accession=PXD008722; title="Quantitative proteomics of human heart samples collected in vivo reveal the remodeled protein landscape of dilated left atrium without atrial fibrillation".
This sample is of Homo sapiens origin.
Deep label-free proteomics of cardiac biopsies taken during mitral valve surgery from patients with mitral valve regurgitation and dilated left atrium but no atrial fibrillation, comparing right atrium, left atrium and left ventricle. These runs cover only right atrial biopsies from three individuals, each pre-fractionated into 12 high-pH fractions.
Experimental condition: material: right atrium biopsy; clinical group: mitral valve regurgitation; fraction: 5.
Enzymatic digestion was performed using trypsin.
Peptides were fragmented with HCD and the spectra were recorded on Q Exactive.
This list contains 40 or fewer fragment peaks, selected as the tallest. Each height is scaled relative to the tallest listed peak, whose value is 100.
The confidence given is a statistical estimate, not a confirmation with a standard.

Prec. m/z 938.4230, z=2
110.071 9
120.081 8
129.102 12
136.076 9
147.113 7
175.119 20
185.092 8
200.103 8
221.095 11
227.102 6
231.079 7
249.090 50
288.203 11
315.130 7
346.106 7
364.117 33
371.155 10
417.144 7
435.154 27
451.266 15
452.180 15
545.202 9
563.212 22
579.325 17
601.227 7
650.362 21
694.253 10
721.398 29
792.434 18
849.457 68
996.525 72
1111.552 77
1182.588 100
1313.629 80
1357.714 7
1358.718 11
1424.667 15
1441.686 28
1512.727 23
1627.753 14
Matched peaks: 175.119 (y1 +R), 288.203 (y2 +L), 451.266 (y3 +Y), 579.325 (y4 +Q), 650.362 (y5 +A), 721.398 (y6 +A), 792.434 (y7 +A), 849.457 (y8 +G), 996.525 (y9 +F), 1111.552 (y10 +D), 1182.588 (y11 +A), 1313.629 (y12 +M), 1441.686 (y13 +Q), 1512.727 (y14 +A), 1627.753 (y15 +D), 249.090 (b2 +M(ox)T), 364.117 (b3 +D), 435.154 (b4 +A), 563.212 (b5 +Q), 694.253 (b6 +M), 1424.667 (y13-NH3), 185.092 (b2-CH4SO), 231.079 (b2-H2O), 346.106 (b3-H2O), 371.155 (b4-CH4SO), 417.144 (b4-H2O), 545.202 (b5-H2O), 221.095 (a2), 200.103 (AQ internal), 315.130 (DAQ internal), 120.081 (imm F), 136.076 (imm Y)
Interpretation: M(ox)TDAQMADFGAAAQYLR, 99%
Chemical formula: C79H122N22O27S2; Calculated monoisotopic mass: 1874.8291 Da; Error: +1.2 ppm; Explained intensity: 92%; Cleavages seen: 15 of 16; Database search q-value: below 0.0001; Source protein: Myosin-6 (MYH6, P13533); Residues whose order the peaks leave open: M1-T2